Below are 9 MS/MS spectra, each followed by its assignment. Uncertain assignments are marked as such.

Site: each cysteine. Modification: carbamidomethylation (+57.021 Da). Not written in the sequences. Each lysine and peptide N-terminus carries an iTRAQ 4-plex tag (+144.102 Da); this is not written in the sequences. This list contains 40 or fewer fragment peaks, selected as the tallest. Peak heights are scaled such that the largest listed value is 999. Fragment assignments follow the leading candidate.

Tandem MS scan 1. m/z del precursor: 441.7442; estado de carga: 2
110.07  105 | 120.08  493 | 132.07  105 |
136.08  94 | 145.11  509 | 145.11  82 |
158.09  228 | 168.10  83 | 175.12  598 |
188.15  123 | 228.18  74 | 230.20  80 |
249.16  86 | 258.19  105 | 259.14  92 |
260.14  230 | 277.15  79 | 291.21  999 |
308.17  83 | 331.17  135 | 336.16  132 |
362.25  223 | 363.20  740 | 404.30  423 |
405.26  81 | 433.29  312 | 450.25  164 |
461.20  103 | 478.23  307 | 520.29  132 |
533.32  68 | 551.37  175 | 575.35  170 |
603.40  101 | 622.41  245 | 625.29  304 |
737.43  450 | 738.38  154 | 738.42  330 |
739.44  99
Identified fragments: nothing assigned
Best candidate: unassigned

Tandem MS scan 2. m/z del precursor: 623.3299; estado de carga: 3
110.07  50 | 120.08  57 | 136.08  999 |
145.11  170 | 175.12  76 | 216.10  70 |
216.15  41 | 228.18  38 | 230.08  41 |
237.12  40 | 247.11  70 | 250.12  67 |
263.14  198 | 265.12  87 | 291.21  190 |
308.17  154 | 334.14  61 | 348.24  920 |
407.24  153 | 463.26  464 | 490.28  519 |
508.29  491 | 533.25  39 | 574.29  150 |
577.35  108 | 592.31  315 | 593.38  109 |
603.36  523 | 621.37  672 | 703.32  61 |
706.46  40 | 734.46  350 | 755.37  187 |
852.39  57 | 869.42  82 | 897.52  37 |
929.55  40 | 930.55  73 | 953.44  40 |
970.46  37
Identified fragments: nothing assigned
Best candidate: unassigned

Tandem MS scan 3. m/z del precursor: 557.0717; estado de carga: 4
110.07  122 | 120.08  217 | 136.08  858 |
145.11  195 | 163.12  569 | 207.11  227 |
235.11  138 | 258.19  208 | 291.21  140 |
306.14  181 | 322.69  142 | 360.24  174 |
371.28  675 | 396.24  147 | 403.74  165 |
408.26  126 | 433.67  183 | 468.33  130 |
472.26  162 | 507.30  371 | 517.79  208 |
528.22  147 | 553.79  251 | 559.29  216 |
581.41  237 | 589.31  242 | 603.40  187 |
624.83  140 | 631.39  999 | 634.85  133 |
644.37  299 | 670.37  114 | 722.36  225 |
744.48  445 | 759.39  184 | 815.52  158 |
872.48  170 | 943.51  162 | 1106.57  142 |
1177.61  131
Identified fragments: nothing assigned
Best candidate: not identified

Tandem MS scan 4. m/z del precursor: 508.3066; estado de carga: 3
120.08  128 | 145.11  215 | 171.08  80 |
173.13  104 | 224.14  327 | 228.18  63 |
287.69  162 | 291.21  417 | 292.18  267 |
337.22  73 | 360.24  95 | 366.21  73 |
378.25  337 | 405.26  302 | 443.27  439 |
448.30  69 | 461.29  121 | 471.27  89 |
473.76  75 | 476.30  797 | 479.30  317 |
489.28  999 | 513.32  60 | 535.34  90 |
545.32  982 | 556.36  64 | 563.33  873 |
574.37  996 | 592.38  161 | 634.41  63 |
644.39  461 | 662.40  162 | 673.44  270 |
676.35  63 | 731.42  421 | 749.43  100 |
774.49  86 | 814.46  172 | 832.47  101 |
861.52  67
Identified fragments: 145.11 -> cleaved tag | 291.21 -> y(1) | 366.21 -> y(6)-H2O^2 | 476.30 -> y(3) | 644.39 -> y(5)-H2O | 662.40 -> y(5) | 731.42 -> y(6)-H2O | 749.43 -> y(6) | 774.49 -> b(4) | 861.52 -> b(5)
Best candidate: M[Oxidation]KLPSSVGQK
Posterior probability: 0.25

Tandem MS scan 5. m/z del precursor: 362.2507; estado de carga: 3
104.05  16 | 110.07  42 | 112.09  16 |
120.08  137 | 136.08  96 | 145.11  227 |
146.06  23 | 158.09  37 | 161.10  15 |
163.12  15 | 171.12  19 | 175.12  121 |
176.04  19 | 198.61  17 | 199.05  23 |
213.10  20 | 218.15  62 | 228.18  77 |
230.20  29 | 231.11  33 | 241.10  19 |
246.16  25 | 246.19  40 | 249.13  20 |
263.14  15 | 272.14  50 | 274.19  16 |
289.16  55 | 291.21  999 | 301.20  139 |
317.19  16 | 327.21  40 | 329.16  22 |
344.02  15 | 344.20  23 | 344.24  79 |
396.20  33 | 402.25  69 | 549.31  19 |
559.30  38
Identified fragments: nothing assigned
Best candidate: unknown

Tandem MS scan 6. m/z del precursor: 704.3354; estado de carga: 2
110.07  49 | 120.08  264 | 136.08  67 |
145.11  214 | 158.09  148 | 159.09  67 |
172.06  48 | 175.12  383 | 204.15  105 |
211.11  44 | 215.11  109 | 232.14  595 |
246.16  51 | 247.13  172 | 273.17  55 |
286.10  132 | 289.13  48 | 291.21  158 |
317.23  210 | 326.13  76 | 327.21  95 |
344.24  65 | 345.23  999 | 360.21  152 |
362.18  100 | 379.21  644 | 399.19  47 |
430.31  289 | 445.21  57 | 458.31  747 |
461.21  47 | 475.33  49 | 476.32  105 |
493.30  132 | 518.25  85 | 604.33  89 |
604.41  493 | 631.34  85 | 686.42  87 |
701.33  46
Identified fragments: nothing assigned
Best candidate: no confident match

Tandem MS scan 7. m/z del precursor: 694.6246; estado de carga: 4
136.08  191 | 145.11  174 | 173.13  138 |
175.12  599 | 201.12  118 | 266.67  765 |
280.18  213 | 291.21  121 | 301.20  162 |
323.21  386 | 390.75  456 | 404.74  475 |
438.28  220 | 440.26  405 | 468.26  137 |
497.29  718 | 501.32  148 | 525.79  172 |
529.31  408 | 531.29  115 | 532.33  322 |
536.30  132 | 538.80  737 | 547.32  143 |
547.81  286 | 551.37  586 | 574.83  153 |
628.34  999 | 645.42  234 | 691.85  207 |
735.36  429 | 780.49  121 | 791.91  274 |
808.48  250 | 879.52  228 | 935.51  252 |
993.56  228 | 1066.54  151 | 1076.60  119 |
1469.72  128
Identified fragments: nothing assigned
Best candidate: unknown

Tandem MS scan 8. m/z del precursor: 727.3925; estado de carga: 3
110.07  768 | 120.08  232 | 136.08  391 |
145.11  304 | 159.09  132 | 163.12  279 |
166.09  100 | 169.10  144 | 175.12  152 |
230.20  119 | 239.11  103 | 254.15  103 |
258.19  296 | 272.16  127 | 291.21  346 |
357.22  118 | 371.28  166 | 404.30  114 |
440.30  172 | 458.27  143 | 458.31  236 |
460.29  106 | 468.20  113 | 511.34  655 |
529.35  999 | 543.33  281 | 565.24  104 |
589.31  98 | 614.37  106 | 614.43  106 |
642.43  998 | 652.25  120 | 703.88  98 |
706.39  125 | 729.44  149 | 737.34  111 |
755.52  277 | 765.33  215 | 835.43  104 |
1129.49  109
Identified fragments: nothing assigned
Best candidate: unidentified

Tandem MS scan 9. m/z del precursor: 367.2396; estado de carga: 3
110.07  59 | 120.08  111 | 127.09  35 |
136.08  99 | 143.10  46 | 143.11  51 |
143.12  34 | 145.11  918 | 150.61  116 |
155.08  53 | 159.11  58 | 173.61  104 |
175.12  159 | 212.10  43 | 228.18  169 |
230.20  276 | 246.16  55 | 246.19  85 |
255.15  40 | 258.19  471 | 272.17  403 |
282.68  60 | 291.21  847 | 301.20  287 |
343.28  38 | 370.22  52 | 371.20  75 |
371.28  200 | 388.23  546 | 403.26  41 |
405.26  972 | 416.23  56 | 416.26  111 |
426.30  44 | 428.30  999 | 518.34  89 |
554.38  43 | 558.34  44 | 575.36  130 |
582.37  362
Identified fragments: 127.09 -> int. GP-CO | 145.11 -> cleaved tag | 155.08 -> int. GP | 212.10 -> int. GPG | 230.20 -> a(1) | 258.19 -> b(1) | 291.21 -> y(1) | 343.28 -> a(2) | 371.28 -> b(2) | 388.23 -> y(2)-NH3 | 405.26 -> y(2) | 428.30 -> b(3) | 518.34 -> y(3) | 554.38 -> a(5) | 558.34 -> y(4)-NH3 | 575.36 -> y(4) | 582.37 -> b(5)
Best candidate: ILGPGLNK
Posterior probability: 0.98

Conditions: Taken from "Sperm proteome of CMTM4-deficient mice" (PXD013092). Sample source (organism): Mus musculus. Sample details: material: sperm; itraq mix: Cmtm4 knockout and wild type. The proteins underwent trypsin digestion. The experiment used Q Exactive as its mass spectrometer.